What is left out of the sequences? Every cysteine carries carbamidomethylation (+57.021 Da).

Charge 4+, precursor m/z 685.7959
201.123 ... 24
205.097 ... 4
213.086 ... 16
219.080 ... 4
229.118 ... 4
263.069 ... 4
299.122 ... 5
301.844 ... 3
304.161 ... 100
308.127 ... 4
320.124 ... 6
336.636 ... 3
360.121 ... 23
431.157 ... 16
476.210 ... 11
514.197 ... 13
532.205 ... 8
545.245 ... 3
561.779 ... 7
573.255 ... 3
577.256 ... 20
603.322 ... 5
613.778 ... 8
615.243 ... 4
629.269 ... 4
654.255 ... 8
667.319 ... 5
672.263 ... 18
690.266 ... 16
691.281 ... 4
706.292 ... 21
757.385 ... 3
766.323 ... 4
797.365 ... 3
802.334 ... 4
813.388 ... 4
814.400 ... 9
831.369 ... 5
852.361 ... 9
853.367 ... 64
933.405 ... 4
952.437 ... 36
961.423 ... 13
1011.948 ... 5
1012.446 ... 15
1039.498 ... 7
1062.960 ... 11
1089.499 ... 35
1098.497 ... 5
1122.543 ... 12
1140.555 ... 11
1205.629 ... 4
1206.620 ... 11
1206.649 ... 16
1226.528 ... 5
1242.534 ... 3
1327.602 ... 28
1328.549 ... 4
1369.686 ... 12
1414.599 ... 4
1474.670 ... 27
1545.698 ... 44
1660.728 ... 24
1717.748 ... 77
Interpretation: GEPDM[+15.9949]ATTGFGDAFTHHVFETGDER [99%]
Formula: C117H166N32O43S
Monoisotopic mass: 2739.1507 Da
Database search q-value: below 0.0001
From protein: Uncharacterized protein (SMACR_04591, A0A8S9A4V3)
Neutral mass: 2739.154 Da
Peak assignments: 304.161: y2; 1717.748: y15; 853.367: y7; 1545.698: y13; 952.437: y8; 1089.499: y9; 1327.602: y11; 1474.670: y12; 1660.728: y14; 360.121: internal-PDM[+15.9949]; 706.292: y6; 577.256: y5; 213.086: internal-PD; 431.157: internal-PDM[+15.9949]A; 961.423: y17^2; 476.210: y4; 532.205: internal-PDM[+15.9949]AT; 613.778: y10^2; 320.124: internal-M[+15.9949]AT; 1011.948: y18^2; 205.097: internal-GF; 219.080: internal-M[+15.9949]A; 263.069: internal-DM[+15.9949]; 545.245: y9^2; 573.255: y15^3

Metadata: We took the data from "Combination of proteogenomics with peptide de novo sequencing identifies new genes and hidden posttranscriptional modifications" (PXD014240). The origin of the sample is Sordaria macrospora. Proteins were subjected to digestion with trypsin.